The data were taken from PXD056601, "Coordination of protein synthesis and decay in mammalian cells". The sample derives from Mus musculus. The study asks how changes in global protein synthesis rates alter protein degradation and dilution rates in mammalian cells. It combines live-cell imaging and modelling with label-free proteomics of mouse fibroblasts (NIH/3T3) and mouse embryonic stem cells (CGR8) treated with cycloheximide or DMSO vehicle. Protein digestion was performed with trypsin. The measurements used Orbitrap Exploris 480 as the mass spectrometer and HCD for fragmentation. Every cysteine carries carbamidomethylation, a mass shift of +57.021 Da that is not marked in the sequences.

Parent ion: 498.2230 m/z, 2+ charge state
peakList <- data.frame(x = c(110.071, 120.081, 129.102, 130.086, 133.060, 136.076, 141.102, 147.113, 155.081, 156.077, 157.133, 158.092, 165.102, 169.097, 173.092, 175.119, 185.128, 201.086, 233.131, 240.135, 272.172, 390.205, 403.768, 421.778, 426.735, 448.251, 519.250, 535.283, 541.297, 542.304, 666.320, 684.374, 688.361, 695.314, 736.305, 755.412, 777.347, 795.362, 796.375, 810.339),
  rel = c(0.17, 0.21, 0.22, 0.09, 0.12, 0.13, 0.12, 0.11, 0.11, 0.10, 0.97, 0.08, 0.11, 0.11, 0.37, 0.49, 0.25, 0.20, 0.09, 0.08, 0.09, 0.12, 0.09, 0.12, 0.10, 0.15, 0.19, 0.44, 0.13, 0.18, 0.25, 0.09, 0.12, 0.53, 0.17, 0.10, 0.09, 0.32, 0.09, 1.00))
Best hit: AEEFEQSR
Confidence: 0.99
Elemental formula: C41H62N12O17
Matched intensity: 27%
Cleavages seen: 5 of 7
Organism: Mus musculus
Measured neutral mass: 994.431 Da
Assigned peaks:
ion	m/z
y1	175.119
a2	173.092
y6	795.362
y5	666.320
imm F	120.081
b2	201.086
y4	519.250
y3	390.205
y6-H2O	777.347
y1-NH3	158.092